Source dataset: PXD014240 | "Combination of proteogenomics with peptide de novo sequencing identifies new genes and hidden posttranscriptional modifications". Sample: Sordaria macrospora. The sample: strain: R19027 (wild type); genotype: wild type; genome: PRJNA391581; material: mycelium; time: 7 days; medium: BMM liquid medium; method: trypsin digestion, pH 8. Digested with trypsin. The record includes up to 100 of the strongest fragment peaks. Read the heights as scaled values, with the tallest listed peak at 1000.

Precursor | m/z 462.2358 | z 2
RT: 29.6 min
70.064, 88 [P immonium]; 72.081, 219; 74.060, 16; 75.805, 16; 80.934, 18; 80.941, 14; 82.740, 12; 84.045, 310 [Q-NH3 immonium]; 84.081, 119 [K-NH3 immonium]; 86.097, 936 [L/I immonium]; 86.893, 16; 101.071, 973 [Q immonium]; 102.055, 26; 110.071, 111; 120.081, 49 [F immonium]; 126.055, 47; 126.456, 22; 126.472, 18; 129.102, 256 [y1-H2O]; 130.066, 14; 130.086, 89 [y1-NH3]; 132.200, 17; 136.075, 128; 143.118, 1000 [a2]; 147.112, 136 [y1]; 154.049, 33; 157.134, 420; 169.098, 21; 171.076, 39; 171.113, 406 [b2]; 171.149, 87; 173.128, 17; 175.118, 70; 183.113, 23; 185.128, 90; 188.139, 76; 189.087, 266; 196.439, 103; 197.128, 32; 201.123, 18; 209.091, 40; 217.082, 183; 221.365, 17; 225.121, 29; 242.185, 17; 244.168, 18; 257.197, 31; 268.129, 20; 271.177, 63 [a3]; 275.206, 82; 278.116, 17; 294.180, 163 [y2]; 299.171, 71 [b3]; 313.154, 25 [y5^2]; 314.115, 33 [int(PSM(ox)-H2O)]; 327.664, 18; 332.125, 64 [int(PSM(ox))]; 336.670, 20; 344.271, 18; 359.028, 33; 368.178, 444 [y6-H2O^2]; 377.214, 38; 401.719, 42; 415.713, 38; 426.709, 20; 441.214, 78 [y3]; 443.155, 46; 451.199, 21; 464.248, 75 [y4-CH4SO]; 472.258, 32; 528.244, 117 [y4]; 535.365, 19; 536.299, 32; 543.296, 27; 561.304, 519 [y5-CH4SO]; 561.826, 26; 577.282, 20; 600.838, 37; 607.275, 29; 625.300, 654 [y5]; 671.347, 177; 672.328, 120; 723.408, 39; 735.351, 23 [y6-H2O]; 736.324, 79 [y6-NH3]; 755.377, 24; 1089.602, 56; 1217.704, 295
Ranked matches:
1) GLQPSM(ox)FK: 0.99
Mass error: -1.3 ppm | Cleavages seen: 6 of 7 | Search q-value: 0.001 | Organism: Sordaria macrospora | Order taken from the database: G1-L2